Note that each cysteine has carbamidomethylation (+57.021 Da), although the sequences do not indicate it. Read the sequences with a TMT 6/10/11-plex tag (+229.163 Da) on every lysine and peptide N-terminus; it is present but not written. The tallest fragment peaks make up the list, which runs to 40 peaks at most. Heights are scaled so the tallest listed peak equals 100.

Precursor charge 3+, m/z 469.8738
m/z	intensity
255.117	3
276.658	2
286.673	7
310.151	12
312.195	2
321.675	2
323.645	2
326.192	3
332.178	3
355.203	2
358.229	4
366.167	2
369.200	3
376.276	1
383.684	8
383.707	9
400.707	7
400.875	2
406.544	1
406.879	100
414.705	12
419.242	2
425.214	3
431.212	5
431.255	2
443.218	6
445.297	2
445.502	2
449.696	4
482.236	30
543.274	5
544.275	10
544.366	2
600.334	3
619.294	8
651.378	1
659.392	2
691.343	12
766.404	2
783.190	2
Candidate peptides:
1) ACT[Phospho]FHGYSR: 0.99
Chemical formula: C55[13C]4H88N16[15N]O19PS; Monoisotopic mass: 1406.6005 Da; Precursor mass error: -0.7 ppm; Observed mass: 1406.600 Da
Fragment assignments:
310.151: y5²⁺
383.684: y6²⁺
414.705: b5-H3PO4²⁺
425.214: y3
443.218: b6-H3PO4²⁺
482.236: y4
544.275: b3-H3PO4
619.294: y5
691.343: b4-H3PO4

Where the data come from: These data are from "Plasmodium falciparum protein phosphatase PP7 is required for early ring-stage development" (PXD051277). Derived from Plasmodium falciparum 3D7. Recorded for this sample: strain: 3D7 DiCre PP7-HA:loxP; material: schizonts (saponin-lysed parasite pellet); medium: RPMI 1640 with Albumax II in human erythrocytes; extract: SMOAC phosphopeptide enrichment, basic reversed-phase fractionation; tmt channels: vehicle (DMSO) vs rapamycin-induced PP7 disruption, 5 each; fraction: fraction 4. The sample was digested using trypsin. Tandem mass spectra were obtained on Orbitrap Eclipse by means of CID fragmentation.